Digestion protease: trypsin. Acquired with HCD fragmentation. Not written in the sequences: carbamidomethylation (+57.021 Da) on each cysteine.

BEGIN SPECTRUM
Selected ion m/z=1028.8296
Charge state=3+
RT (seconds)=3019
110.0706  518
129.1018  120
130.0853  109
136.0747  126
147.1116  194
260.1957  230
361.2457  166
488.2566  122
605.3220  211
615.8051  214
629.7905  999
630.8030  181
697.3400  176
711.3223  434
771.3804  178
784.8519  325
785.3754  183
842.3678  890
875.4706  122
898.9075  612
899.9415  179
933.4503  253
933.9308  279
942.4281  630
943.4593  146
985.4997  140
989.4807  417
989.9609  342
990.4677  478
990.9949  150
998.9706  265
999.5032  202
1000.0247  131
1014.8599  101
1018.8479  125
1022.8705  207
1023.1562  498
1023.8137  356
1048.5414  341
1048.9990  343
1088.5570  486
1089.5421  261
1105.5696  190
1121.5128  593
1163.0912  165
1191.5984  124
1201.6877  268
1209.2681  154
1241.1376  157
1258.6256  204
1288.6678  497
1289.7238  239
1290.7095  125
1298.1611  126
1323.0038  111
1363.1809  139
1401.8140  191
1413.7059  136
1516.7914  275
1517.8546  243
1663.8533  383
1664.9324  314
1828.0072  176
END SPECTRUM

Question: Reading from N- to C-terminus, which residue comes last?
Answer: Lysine [K].

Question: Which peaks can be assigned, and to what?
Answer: b11++ 629.7905, b14++ 842.3678, b16++ 942.4281, b15++ 898.9075, b10+ 1121.5128, imm(H) 110.0706, precursor-NH3+++ 1023.1562, y12+ 1288.6678, y10+ 1088.5570, b17-NH3++ 990.4677, b12++ 711.3223, y9+ 989.4807, y15+ 1663.8533, b17-H2O++ 989.9609, b13++ 784.8519, b16-NH3++ 933.9308, y14+ 1516.7914, b17++ 998.9706, y2+ 260.1957, y5+ 605.3220, y1+ 147.1116, y3+ 361.2457, imm(Y) 136.0747, y1-H2O+ 129.1018, y1-NH3+ 130.0853

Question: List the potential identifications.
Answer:
#1 DSEAIRSQYAHYFDLSLVNNGVDETLK, firm, 99%

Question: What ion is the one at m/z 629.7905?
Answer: m/z 629.7905 is b11++: the first 11 residues (DSEAIRSQYAH), charge 2+.

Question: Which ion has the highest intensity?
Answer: That peak, m/z 629.7905, is b11++: the first 11 residues (DSEAIRSQYAH), charge 2+.

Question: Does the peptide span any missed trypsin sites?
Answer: Cleavage did not occur after R6; the total is 1.